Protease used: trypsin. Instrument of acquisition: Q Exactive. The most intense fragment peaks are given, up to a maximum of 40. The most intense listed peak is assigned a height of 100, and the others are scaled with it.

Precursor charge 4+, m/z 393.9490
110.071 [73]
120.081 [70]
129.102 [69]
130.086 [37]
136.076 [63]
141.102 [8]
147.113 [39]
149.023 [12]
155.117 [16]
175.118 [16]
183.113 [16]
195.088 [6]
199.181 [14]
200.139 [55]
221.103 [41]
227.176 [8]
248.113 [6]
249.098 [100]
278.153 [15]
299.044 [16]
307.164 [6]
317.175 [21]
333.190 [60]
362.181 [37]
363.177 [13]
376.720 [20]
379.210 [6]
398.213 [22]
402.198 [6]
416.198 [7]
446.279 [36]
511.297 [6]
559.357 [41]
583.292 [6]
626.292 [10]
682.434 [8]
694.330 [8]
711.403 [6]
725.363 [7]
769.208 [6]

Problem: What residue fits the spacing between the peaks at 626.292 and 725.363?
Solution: The step is 99.071; valine (V) has residue mass 99.068 and matches it.

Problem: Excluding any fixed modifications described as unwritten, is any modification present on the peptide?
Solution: The answer is no.

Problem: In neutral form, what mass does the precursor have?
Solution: In daltons, 1571.767, from (m/z − 1.00728) × 4.

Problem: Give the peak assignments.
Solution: [(147.113, "y1 +K"), (278.153, "y2 +M"), (626.292, "y5 +ANY"), (725.363, "y6 +V"), (379.210, "b3 +QHI"), (583.292, "b5 +FG"), (129.102, "y1-H2O"), (130.086, "y1-NH3"), (248.113, "b2-H2O"), (249.098, "b2-NH3"), (362.181, "b3-NH3"), (694.330, "b6-NH3"), (416.198, "b7-NH3^2"), (110.071, "imm H"), (120.081, "imm F"), (136.076, "imm Y")]

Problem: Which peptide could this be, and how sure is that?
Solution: QHIFGQHVANYMK (confidence 99%)